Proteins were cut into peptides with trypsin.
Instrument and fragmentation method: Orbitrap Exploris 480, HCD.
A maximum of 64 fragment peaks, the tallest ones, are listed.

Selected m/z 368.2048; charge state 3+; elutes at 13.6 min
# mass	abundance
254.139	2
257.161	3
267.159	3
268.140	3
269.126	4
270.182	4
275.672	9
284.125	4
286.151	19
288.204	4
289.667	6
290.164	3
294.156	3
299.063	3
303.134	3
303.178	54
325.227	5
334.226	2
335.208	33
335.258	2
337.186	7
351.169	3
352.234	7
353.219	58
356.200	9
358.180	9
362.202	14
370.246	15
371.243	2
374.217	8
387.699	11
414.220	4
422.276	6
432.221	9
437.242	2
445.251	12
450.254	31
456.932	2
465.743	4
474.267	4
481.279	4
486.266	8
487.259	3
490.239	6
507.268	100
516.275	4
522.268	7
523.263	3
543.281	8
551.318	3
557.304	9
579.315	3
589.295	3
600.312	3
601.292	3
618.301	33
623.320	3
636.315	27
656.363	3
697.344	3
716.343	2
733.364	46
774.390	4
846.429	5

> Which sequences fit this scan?
QKLPEGFQR [firm, 99%]

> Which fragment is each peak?
254.139 -> y4++ | 257.161 -> b2+ | 284.125 -> int(PEG) | 286.151 -> y2-NH3+ | 289.667 -> b5-H2O++ | 290.164 -> b5-NH3++ | 303.178 -> y2+ | 352.234 -> b3-H2O+ | 353.219 -> b3-NH3+ | 358.180 -> y6-H2O++ | 362.202 -> precursor-H2O+++ | 370.246 -> b3+ | 450.254 -> y3+ | 490.239 -> y4-NH3+ | 507.268 -> y4+ | 579.315 -> b5-NH3+ | 618.301 -> y5-H2O+ | 636.315 -> y5+ | 716.343 -> y6-NH3+ | 733.364 -> y6+
Likely co-fragmented peptide: KLGDELAQAR, charge 3, m/z 367.54; its peaks: 374.217 -> y3+ | 445.251 -> y4+ | 543.281 -> b5+ | 656.363 -> b6+